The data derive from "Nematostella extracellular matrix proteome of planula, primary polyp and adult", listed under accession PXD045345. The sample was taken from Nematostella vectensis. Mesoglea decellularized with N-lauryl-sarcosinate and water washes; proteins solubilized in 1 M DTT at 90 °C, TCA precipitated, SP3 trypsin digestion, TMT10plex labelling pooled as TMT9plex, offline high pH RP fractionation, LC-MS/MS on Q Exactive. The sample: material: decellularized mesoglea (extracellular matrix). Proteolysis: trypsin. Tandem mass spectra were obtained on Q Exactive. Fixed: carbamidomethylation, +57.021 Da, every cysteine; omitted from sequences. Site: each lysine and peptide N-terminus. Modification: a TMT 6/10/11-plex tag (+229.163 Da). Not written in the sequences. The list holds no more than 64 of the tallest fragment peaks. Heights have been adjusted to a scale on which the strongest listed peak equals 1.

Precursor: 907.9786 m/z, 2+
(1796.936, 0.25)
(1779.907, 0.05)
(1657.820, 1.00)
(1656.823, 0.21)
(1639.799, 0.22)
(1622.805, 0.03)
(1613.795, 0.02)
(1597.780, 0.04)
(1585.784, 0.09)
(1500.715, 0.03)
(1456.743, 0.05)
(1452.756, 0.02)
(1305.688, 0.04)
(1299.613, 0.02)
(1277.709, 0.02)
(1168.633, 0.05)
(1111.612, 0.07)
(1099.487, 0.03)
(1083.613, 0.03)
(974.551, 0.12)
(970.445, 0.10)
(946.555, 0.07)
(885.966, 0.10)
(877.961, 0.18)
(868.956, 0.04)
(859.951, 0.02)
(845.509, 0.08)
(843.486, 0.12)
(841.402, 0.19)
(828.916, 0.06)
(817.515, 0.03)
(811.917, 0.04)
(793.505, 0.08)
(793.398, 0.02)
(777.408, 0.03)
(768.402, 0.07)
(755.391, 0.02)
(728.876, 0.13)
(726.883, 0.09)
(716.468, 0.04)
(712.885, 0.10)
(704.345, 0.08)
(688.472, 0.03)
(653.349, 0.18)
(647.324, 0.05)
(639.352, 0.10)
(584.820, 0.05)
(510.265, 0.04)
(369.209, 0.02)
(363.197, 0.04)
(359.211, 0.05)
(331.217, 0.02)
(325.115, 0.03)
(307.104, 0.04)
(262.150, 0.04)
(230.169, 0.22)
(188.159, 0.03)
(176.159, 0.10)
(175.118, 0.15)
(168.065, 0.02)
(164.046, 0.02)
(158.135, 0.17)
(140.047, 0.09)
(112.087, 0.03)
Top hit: EKEEHGHFTSR [99%]
PTMs: only the fixed ones; Monoisotopic mass: 1813.9477 Da; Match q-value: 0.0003; Source protein: SHSP domain-containing protein (NEMVEDRAFT_v1g129113, A7SRS2); Position in protein: 42-52; Protein's organism: Nematostella vectensis; Observed mass: 1813.943 Da; Order not fixed by the main ion series: none
Fragment annotation: 230.169 whole tag | 841.402 y7 | 653.349 b7^2 | 175.118 y1 | 728.876 y10^2 | 974.551 b4 | 970.445 y8 | 726.883 b8^2 | 845.509 b3 | 704.345 y6 | 1111.612 b5 | 768.402 b9-H2O^2 | 946.555 a4 | 1168.633 b6 | 359.211 b1 | 1456.743 y10 | 584.820 b6^2 | 647.324 y5 | 363.197 y3 | 716.468 b2 | 1305.688 b7 | 262.150 y2 | 510.265 y4 | 811.917 b10-H2O^2 | 1083.613 a5 | 112.087 immonium R-NH3 | 817.515 a3 | 1099.487 y9 | 688.472 a2 | 777.408 b9^2 | 331.217 a1 | 1452.756 b8